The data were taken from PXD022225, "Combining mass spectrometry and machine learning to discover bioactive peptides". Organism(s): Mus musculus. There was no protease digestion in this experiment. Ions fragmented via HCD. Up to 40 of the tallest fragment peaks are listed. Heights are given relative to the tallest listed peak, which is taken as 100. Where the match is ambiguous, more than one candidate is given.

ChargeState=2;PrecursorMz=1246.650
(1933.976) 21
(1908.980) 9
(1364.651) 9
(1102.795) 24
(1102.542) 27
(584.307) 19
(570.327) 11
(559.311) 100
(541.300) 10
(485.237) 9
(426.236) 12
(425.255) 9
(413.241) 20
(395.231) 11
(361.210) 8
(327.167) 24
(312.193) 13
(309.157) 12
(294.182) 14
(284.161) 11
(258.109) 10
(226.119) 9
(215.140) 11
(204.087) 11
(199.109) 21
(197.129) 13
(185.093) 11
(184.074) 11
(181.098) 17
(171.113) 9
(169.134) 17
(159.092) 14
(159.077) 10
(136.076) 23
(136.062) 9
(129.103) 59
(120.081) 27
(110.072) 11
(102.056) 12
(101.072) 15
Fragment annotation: 361.21: y(4), 559.31: y(6), 1908.98: y(18), 159.08: b(2), 485.24: b(5), 584.31: b(6), 1364.65: b(13), 1933.98: b(18), 541.30: y(6)-H2O, 294.18: internal PTL-H2O, 309.16: internal PTQ-H2O, 312.19: internal PTL, 327.17: internal PTQ, 413.24: internal PTLT, 426.24: internal PTQV, 101.07: imm(Q), 120.08: imm(F)
Possible peptides:
  ASPTQVFFDSANVKQVDVPTLTGA, probability 0.90
Calculated monoisotopic mass: 2491.2595 Da | Share of listed intensity explained: 48% | Bond coverage: 6 of 23 | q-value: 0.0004 | Order taken from the database: A1-S2, P3-Q5, F7-V13, K14-V18, P19-T20, L21-A24